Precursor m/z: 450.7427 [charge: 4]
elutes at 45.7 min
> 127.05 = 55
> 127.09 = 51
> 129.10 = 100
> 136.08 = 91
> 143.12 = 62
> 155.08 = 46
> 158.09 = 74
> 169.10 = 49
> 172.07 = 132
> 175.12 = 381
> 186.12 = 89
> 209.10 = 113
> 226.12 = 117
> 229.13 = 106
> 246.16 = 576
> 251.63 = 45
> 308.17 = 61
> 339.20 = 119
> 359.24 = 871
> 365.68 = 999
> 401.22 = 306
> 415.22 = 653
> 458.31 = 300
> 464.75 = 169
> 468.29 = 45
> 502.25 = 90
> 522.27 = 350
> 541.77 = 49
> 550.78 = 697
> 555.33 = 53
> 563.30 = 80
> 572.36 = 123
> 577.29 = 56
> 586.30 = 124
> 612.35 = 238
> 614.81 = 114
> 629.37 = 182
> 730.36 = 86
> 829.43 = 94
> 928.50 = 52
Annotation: 158.09 (y1-NH3); 172.07 (int. GN); 175.12 (y1); 209.10 (b2); 229.13 (y2-NH3); 246.16 (y2); 251.63 (b5(2+)); 308.17 (b3); 359.24 (y3); 365.68 (b7(2+)); 415.22 (b8(2+)); 458.31 (y4); 464.75 (b9(2+)); 502.25 (b5); 522.27 (b10(2+)); 541.77 (b11-H2O(2+)); 550.78 (b11(2+)); 555.33 (y5-NH3); 577.29 (b12-H2O(2+)); 586.30 (b12(2+)); 612.35 (y6-NH3); 614.81 (b13(2+)); 629.37 (y6); 730.36 (b7); 829.43 (b8); 928.50 (b9)
Peptide: HAVGHLDVVDGAGNVIAR
Conf.: 99%
Could also be: nothing close
Mods: none
Elemental formula: C77H126N26O24
Calculated monoisotopic mass: 1798.9438 Da
Precursor error: -1.2 ppm
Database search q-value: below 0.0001
Species: Paracoccus denitrificans

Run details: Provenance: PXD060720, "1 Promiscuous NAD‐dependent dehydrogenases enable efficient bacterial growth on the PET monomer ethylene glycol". The sample was sourced from Paracoccus denitrificans SD1. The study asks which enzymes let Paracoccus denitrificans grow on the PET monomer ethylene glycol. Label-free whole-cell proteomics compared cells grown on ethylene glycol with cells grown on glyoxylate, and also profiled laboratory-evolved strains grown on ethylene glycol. Proteins were cut into peptides with trypsin. The instrument was Orbitrap Exploris 480, and the fragmentation method was HCD.